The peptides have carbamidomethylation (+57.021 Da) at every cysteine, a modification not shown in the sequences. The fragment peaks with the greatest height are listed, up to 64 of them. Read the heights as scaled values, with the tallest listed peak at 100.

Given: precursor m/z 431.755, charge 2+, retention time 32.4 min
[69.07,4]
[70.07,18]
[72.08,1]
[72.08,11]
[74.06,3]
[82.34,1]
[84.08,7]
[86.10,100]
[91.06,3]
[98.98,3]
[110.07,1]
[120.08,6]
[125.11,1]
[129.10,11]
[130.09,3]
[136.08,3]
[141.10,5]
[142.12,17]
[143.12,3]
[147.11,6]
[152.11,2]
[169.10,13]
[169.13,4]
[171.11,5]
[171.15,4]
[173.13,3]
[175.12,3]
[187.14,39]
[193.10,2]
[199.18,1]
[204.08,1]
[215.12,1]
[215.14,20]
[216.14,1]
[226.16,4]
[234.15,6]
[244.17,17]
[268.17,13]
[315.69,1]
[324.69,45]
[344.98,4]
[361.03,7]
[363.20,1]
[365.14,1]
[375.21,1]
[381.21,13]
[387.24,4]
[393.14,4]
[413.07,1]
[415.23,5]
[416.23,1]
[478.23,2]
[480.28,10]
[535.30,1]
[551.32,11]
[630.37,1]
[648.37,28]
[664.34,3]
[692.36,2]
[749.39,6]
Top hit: ITPAVFSK (0.99)
Modified residues: none
Molecular formula: C41H67N9O11
Calculated monoisotopic mass: 861.4960 Da
Explained intensity: 77%
Taxon: Frankia alni
Order taken from the database: none
Assigned peaks:
147.11	y1
234.15	y2
381.21	y3
480.28	y4
551.32	y5
648.37	y6
324.69	y6^2
375.21	y7^2
215.14	b2
129.10	y1-H2O
130.09	y1-NH3
216.14	y2-H2O
363.20	y3-H2O
630.37	y6-H2O
315.69	y6-H2O^2
187.14	a2
141.10	int(PA-CO)
143.12	int(AV-CO)
169.10	int(PA)
171.11	int(AV)
268.17	int(PAV)
415.23	int(PAVF)
70.07	immonium P
72.08	immonium V
74.06	immonium T
84.08	immonium K-NH3
86.10	immonium L/I
120.08	immonium F

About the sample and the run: Sampled organism(s): Frankia alni. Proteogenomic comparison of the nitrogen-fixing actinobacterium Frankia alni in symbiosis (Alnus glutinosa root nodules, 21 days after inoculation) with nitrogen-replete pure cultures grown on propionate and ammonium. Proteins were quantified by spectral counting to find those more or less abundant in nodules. Sample details: strain: ACN14a. The sample was digested using trypsin. Acquisition instrument: Q Exactive HF.